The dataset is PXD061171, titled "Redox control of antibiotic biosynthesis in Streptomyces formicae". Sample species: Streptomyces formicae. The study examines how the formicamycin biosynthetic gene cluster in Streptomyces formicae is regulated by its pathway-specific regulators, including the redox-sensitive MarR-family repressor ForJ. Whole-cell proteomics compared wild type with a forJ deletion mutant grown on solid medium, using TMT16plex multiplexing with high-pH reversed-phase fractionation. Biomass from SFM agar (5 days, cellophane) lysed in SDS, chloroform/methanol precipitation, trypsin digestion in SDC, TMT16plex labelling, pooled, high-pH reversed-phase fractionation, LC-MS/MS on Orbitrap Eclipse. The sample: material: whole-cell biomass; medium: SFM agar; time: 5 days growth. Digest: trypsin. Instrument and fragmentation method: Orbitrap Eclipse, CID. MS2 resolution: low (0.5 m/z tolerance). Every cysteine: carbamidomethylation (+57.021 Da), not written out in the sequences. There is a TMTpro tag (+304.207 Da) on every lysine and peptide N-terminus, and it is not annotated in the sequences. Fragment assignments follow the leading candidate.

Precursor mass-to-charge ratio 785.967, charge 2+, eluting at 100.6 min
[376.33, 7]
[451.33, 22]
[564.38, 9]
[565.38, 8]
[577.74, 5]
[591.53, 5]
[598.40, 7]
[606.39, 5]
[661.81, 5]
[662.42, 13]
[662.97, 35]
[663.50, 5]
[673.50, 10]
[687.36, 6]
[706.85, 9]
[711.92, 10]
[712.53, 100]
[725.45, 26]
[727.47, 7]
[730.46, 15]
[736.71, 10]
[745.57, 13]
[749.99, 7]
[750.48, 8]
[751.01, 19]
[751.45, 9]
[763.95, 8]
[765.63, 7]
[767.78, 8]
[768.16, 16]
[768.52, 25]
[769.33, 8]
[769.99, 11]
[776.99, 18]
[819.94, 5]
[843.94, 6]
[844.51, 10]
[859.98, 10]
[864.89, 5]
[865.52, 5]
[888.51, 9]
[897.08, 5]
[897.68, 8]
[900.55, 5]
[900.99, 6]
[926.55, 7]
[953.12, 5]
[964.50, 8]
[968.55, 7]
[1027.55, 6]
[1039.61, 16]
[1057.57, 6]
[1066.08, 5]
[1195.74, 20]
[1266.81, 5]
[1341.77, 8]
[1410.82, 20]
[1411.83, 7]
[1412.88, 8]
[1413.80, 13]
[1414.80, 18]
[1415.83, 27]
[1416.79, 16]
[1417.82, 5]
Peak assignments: 968.55: y8+ | 1039.61: y9+ | 1195.74: y11+ | 598.40: y11++ | 376.33: b1+ | 888.51: b7+ | 662.42: a5+ | 776.99: parent-H2O++
Peptide: AGVASVVFFTLR
Est. probability: 0.90
Molecular formula: C68[13C]7H120N16[15N]2O18; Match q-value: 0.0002; Precursor neutral mass: 1569.919 Da; Order not fixed by the main ion series: G2-V3, S5-V7, F8-R12